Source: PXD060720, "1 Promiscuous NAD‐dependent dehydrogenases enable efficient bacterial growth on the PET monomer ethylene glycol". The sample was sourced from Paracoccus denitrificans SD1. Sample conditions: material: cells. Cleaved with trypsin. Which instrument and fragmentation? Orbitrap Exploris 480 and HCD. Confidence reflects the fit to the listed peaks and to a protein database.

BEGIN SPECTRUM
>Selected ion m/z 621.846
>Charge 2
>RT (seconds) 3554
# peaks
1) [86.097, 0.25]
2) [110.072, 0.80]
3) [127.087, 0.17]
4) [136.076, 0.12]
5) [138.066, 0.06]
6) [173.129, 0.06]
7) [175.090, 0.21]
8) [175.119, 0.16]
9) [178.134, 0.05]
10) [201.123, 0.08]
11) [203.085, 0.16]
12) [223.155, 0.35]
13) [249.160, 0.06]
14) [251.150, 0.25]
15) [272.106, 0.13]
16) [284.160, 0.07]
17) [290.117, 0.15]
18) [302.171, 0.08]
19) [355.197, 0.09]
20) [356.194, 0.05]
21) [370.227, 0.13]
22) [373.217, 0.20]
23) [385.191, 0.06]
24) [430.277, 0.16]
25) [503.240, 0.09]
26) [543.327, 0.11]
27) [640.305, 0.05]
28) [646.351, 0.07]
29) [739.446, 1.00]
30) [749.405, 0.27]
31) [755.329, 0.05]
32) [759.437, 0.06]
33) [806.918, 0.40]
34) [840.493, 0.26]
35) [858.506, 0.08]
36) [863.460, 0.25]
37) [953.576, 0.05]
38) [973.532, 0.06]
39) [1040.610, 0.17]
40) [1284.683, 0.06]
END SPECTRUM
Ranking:
  AMSLTPVGIPTR (99%)
PTMs: none | Formula: C54H95N15O16S | Monoisotopic mass: 1241.6802 Da | Bond coverage: 7 of 11 | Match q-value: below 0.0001 | Protein: Aminotransferase (Pden_1818, A1B321) | Residues: 131-142 | Organism: Paracoccus denitrificans | Precursor neutral mass: 1241.677 Da
Fragment assignments: 86.097 imm. L/I, 173.129 int SL-CO, 175.090 a_2+, 175.119 y_1+, 201.123 int SL, 203.085 b_2+, 272.106 b_3-H2O+, 284.160 int SLT-H2O, 290.117 b_3+, 302.171 int SLT, 355.197 int TPVG, 356.194 y_3-NH3+, 370.227 y_7++, 373.217 y_3+, 385.191 b_4-H2O+, 543.327 y_5+, 739.446 y_7+, 840.493 y_8+, 953.576 y_9+, 1040.610 y_10+